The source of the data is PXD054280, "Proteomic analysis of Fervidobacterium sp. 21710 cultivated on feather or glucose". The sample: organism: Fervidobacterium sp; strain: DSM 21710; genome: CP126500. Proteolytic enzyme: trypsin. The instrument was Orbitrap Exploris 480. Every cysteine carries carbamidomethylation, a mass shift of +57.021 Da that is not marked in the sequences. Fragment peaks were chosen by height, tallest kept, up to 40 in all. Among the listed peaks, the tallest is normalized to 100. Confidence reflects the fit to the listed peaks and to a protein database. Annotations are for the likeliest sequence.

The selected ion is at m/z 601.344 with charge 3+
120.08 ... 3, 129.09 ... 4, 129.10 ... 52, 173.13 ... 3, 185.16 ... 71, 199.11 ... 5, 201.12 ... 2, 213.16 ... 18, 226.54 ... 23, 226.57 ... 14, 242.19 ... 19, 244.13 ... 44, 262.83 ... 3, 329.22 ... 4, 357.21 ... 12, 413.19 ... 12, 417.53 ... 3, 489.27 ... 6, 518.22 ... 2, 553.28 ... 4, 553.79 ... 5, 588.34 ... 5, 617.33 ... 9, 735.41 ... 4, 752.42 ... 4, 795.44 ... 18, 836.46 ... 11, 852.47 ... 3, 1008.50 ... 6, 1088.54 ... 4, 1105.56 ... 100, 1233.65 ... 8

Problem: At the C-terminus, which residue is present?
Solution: Arginine [R].

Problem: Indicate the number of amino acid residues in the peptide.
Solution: Number of residues: 17.

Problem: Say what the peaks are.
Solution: y4 (489.27), y5 (588.34), y6 (735.41), y7 (836.46), y9 (1008.50), y10 (1105.56), y10 2+ (553.28), y11 (1233.65), y11 2+ (617.33), y15 2+ (795.44), b2 (213.16), b4 (357.21), y10-NH3 (1088.54), a2 (185.16), a4 (329.22), internal-LK (242.19), internal-SGV (244.13), immonium F (120.08)

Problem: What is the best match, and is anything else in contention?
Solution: VISGVLKPGDTFVNVTR
ID confidence: confident

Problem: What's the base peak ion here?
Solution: mz=1105.56; ion=y10; description=the last 10 residues (PGDTFVNVTR), charge 1+

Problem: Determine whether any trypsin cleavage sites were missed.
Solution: None.